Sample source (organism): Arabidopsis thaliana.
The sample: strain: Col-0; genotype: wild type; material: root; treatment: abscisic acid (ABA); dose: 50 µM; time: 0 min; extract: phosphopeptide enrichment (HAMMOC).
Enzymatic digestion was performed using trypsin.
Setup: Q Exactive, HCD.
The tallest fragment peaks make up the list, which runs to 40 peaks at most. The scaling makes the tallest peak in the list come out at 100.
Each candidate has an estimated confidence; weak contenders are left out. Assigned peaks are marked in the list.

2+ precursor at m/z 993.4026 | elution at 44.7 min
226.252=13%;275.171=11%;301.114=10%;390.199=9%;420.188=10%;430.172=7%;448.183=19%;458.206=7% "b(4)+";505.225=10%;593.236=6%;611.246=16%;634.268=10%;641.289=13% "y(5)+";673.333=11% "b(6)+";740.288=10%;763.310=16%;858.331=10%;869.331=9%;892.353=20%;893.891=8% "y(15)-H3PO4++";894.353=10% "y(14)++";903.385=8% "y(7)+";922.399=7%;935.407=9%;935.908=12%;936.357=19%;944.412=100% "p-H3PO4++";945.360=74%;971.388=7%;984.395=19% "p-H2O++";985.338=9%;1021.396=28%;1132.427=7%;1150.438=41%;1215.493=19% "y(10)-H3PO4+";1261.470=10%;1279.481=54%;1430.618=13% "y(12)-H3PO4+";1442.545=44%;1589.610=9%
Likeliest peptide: TPC(cam)VSKS(ph)QDFDSEYSR (confidence 90%)
Elemental formula: C79H121N22O34PS
Calculated mass: 1984.7874 Da
Mass error: +1.6 ppm
Explained intensity: 29%
Bonds covered: 5 of 15
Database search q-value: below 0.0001
Observed mass: 1984.791 Da
Order not fixed by the main ion series: T1-P2, C3-V4, S5-K6, S7-D9, F10-D11, S12-R16